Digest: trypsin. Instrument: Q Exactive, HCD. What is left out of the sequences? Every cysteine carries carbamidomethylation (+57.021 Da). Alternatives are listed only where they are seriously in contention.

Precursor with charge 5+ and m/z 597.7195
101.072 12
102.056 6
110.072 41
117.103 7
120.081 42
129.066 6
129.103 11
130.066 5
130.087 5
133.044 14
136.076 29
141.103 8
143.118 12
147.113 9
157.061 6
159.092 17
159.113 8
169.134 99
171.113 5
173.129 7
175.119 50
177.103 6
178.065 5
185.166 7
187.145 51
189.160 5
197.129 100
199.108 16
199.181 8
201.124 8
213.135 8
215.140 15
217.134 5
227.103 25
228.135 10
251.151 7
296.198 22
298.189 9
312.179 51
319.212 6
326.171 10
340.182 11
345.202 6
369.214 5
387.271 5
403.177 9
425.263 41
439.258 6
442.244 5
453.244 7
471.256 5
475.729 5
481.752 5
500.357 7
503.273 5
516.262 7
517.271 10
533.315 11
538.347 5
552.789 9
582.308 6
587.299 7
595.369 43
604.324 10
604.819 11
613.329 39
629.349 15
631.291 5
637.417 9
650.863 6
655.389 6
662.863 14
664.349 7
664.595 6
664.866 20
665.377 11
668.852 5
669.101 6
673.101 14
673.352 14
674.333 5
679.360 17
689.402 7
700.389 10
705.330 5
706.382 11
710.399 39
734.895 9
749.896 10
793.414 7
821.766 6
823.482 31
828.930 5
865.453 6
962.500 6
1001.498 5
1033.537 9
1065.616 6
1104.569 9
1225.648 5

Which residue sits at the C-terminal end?
That is arginine (R).

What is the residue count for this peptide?
Peptide length = 27 residues.

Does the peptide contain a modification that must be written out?
Yes (a diglycine remnant of ubiquitin on K20).

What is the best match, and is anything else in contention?
VPVPEVLLHSEGAASSSVCK[+114.0429]LDGLIHR - secure

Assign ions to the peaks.
mz,ion
101.07,internal-GA-CO
102.06,immonium E
110.07,immonium H
129.07,internal-GA
133.04,immonium C(cam)
143.12,internal-GL-CO
169.13,a2
171.11,internal-GL
175.12,y1
197.13,b2
199.11,internal-PE-CO
213.14,y3++
227.10,internal-PE
251.15,internal-LH
296.20,b3
298.19,y5++
312.18,y2
326.17,internal-VPE
403.18,internal-CK[+114.0429]
425.26,y3
439.26,internal-PEVL
442.24,y10+++
471.26,y11+++
516.26,internal-CK[+114.0429]L
533.32,y8++
538.35,y4
595.37,y5
604.32,y9-H2O++
604.82,y9-NH3++
613.33,y9++
629.35,b12++
631.29,internal-CK[+114.0429]LD
662.86,y10++
664.87,b13++
689.40,internal-PEVLLH
700.39,b14++
706.38,y11++
710.40,y6
734.90,b15-H2O++
749.90,y12++
793.41,y13++
821.77,y22+++
823.48,y7
828.93,y14++
962.50,y26+++
1065.62,y8
1225.65,y9

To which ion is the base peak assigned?
m/z 197.129 represents b2, namely the first 2 residues (VP), charge 1+.

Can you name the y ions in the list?
y1, y2, y3, y4, y5, y6, y7, y8, y9, y10, y11, y12, y13, y14, y22 and y26.

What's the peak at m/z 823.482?
What appears at m/z 823.482 is y7, namely the last 7 residues (LDGLIHR), charge 1+.

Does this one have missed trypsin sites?
None present.